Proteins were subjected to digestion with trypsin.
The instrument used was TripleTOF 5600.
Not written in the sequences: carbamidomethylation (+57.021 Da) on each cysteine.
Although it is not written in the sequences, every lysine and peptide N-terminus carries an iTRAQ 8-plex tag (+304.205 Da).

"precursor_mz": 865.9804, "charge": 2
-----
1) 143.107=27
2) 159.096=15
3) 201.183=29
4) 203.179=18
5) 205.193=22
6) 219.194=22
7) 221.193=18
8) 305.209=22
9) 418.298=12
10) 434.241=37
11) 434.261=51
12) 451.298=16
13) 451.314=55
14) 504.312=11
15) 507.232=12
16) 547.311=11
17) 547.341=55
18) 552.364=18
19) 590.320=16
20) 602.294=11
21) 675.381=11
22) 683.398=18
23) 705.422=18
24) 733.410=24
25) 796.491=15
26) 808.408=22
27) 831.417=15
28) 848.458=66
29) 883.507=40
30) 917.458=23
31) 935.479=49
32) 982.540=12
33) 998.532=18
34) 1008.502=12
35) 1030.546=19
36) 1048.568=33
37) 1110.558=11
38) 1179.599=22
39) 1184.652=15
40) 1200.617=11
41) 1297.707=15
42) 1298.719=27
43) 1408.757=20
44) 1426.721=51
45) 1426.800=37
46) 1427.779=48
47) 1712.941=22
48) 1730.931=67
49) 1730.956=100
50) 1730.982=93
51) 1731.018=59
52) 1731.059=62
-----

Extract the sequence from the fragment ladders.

Neutral precursor mass: 1729.946 Da, from m/z 865.9804 at charge 2+.

In the y series, reading runs from the C-terminus and begins at water plus a proton (19.018):
y1 451.314: +432.296 = K(+304.21)
y2 552.364: +101.050 = T
y3 683.398: +131.034 = M
y4 796.491: +113.093 = L/I
y5 883.507: +87.016 = S
y6 998.532: +115.025 = D
y8 1297.707: +299.175 = maybe L/I + W; order not shown
From: last y ion; to: whole peptide (MH+); difference: 433.25 = E with the terminal +304.21

Reading from the N-terminal end, the b series starts at a proton (1.007):
b1 434.261: +433.254 = E with the terminal +304.21
b2 547.341: +113.080 = L/I
b3 733.410: +186.069 = W
b5 935.479: +202.069 = maybe A + M, or D + S; order not shown
b6 1048.568: +113.089 = L/I
b7 1179.599: +131.031 = M
From the last b ion to the whole peptide (MH+, less water): 533.34 = maybe K(+304.21) + T; order not shown

Answer: the peptide is ELWDSIMTK, with calculated mass 1729.953 Da. The steps do not tell L from I, so the letters chosen there are not shown by the ladders.

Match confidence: 99%
Peaks accounted for: y1 +K at 451.314; y2 +T at 552.364; y3 +M at 683.398; y4 +I at 796.491; y5 +S at 883.507; y6 +D at 998.532; y8 +LW at 1297.707; b1 +E at 434.261; b2 +L at 547.341; b3 +W at 733.410; b4 +D at 848.458; b5 +S at 935.479; b6 +I at 1048.568; b7 +M at 1179.599; b5-18 at 917.458; b6-18 at 1030.546; a3 at 705.422; precursor at 1730.956; whole tag at 305.209